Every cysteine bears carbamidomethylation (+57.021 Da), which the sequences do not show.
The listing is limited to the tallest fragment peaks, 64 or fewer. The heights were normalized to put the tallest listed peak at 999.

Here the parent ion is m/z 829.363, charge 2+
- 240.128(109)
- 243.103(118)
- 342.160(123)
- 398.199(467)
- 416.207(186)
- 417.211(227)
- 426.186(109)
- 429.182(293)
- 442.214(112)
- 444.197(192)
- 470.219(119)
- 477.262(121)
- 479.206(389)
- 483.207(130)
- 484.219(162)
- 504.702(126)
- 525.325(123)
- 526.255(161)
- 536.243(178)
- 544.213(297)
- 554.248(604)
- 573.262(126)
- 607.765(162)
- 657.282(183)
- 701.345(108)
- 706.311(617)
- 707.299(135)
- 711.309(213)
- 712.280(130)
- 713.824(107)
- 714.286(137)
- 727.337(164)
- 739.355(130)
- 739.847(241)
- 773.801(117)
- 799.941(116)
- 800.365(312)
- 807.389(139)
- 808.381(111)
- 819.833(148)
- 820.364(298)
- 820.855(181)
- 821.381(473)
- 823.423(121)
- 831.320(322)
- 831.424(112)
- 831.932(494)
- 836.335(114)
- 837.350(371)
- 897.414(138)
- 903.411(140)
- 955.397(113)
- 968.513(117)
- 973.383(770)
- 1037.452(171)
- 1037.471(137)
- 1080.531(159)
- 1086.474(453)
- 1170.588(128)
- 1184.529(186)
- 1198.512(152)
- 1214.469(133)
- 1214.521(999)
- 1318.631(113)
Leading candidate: EGSGIGAIDSNLDWSH (90%)
Mods: none
Theoretical neutral mass: 1656.7380 Da
Cleavages seen: 8 of 15
Precursor neutral mass: 1656.711 Da
Termini: one end was not made by the enzyme
Fragment assignments: 243.103 = y2 +SH; 429.182 = y3 +W; 544.213 = y4 +D; 657.282 = y5 +L; 973.383 = y8 +DSN; 1086.474 = y9 +I; 1214.521 = y11 +GA; 607.765 = y11 2+; 444.197 = b5; 800.365 = b9; 727.337 = y14-H2O 2+; 426.186 = b5-H2O; 483.207 = b6-H2O; 554.248 = b7-H2O; 416.207 = a5; 820.364 = p-H2O 2+; 820.855 = p-NH3 2+

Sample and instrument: Recorded for this sample: organism: Macaca fascicularis; material: sperm. Cleavage enzyme: trypsin. Instrument of acquisition: timsTOF Pro.